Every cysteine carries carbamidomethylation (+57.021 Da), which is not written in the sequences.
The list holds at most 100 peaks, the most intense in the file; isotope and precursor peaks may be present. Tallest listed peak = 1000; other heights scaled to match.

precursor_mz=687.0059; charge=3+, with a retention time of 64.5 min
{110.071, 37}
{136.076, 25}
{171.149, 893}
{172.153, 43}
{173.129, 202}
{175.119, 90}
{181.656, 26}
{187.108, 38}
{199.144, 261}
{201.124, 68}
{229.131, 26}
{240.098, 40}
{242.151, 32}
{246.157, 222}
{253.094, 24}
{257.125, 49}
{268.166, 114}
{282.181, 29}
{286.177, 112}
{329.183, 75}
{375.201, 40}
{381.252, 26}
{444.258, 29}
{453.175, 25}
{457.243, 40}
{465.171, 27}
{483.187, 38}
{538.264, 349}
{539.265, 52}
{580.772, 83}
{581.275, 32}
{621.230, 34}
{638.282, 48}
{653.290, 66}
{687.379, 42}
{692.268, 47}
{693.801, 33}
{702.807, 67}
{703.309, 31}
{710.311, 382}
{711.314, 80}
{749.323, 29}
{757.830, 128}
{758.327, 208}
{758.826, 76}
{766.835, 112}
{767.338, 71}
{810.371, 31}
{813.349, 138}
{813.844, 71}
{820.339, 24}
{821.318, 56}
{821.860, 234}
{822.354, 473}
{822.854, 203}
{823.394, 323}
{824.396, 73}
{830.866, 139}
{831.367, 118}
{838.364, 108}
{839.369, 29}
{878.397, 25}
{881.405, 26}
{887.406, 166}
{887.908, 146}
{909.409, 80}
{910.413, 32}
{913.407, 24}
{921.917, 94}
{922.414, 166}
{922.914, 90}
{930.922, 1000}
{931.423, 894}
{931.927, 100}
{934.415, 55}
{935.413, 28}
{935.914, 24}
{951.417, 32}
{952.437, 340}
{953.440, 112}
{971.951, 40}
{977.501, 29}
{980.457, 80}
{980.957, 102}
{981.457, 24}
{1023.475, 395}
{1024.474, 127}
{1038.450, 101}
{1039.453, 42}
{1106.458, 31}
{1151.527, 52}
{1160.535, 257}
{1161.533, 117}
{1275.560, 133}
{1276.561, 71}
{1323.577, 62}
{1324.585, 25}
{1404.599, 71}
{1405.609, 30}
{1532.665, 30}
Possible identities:
  WTNEHTAELPADLHAPTR (confidence 90%)
Chemical formula: C90H135N27O29
Monoisotopic mass: 2057.9919 Da
Intensity explained: 6%
Bond coverage: 3 of 17
Protein: Alkyl hydroperoxide reductase Rv2159c (Rv2159c, O06218)
Residues: 263-280
Stretches of unproven order: W1-L9, P10-H14, A15-T17
Assigned peaks: 175.12 = y1 | 444.26 = y4 | 977.50 = y9 | 822.35 = b7-H2O | 110.07 = H immonium
Probably mixed in: VVSLQQEDHAELGDYEAR (3+), giving 199.14 = b2 | 246.16 = y2 | 286.18 = b3 | 375.20 = y3 | 538.26 = y4 | 653.29 = y5 | 710.31 = y6 | 823.39 = y7 | 952.44 = y8 | 1023.48 = y9 | 1160.54 = y10 | 1275.56 = y11 | 1404.60 = y12 | 1532.67 = y13

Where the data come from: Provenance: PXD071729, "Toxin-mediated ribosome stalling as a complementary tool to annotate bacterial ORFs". organism=Mycobacterium tuberculosis H37Rv. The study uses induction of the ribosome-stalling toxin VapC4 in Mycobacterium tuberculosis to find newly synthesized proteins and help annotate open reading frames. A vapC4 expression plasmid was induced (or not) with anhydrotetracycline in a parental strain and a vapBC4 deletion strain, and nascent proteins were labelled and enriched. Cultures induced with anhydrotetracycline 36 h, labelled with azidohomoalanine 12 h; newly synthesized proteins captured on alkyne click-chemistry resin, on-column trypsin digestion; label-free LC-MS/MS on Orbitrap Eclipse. For digestion, trypsin was used. Which instrument? Orbitrap Eclipse.